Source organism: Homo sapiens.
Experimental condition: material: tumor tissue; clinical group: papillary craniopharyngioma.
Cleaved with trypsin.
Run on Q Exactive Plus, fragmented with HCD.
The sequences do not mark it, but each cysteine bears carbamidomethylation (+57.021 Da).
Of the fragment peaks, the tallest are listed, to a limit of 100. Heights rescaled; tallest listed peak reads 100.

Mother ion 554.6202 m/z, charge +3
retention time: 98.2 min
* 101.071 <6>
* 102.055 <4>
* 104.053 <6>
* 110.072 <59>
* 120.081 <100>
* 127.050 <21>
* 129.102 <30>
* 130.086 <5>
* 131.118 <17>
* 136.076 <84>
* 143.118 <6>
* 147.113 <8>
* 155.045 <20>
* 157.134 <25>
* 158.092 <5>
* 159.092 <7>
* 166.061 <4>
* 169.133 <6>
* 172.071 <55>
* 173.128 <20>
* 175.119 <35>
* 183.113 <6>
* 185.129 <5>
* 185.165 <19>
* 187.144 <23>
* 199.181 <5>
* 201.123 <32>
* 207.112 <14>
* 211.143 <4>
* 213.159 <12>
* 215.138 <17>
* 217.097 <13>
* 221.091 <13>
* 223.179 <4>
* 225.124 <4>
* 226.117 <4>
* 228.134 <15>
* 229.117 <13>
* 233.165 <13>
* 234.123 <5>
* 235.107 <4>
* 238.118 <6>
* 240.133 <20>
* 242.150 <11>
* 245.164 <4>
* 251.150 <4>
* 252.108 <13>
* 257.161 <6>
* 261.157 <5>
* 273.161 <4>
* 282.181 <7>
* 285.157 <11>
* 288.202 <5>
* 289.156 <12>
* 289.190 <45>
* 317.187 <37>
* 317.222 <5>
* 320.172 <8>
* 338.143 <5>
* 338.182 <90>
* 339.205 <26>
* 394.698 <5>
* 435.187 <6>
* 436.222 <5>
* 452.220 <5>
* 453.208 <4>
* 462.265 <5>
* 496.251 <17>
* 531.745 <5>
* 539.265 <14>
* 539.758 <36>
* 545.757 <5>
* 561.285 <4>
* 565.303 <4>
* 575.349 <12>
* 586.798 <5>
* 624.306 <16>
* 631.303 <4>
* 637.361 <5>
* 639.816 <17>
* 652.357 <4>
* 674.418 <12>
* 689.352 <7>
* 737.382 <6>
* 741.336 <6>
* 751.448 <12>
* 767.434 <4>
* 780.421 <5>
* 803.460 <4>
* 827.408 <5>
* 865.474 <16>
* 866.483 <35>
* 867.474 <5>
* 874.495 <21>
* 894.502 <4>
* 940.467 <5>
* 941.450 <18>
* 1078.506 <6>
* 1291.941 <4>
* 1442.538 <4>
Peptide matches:
  GNLVSIHNFNIN[+0.9840]YR [moderate]
  GNLVSIHNFN[+0.9840]INYR [very low]
Localization is not certain.
Protein: Bone marrow proteoglycan (PRG2, P13727)
Precursor neutral mass: 1660.839 Da
Annotated peaks under the best match:
* 110.072 = immonium H
* 120.081 = immonium F
* 136.076 = immonium Y
* 155.045 = b2-NH3
* 158.092 = y1-NH3
* 172.071 = b2
* 175.119 = y1
* 257.161 = a3
* 285.157 = b3
* 320.172 = y2-H2O
* 338.182 = y2
* 453.208 = y3
* 539.758 = y8²⁺
* 631.303 = y10-NH3²⁺
* 639.816 = y10²⁺
* 689.352 = y11²⁺
* 737.382 = y12-NH3²⁺
* 827.408 = y6
* 941.450 = y7
* 1078.506 = y8